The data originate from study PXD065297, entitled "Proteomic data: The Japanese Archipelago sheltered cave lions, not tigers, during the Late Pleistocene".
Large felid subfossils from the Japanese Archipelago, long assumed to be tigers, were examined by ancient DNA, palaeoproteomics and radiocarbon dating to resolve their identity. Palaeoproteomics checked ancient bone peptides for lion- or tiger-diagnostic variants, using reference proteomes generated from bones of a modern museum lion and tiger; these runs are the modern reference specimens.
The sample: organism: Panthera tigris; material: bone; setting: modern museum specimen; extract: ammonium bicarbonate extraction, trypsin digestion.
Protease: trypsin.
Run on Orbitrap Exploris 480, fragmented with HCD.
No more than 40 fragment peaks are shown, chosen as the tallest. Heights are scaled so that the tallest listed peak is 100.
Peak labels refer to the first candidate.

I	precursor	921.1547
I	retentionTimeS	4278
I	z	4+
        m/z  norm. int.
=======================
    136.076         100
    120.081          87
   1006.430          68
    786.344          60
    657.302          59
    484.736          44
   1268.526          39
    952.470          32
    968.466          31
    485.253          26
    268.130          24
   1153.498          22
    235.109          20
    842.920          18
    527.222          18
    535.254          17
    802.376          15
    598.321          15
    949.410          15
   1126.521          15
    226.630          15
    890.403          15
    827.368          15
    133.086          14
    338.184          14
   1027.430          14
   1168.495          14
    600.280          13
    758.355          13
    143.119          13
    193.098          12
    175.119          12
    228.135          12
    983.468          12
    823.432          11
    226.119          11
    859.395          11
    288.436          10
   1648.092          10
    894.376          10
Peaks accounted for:
- 175.119: y1
- 338.184: y2
- 485.253: y3
- 600.280: y4
- 657.302: y5
- 786.344: y6
- 949.410: y7
- 1006.430: y8
- 1153.498: y9
- 1268.526: y10
- 1027.430: y19(2+)
- 827.368: b10
- 527.222: b6-H2O
- 226.119: internal GPA
- 268.130: internal P[Oxidation]GP
- 535.254: internal P[Oxidation]GPP[Oxidation]GP
- 120.081: immonium F
- 136.076: immonium Y
Putative IDs:
#1 GSQGSQGPAGP[Oxidation]P[Oxidation]GPP[Oxidation]GPPGP[Oxidation]PGPSGGGYDFGYEGDFYR (15%)
#2 GSQGSQGPAGP[Oxidation]P[Oxidation]GPPGPP[Oxidation]GP[Oxidation]PGPSGGGYDFGYEGDFYR (15%)
#3 something else (70%)
Measured neutral mass: 3680.590 Da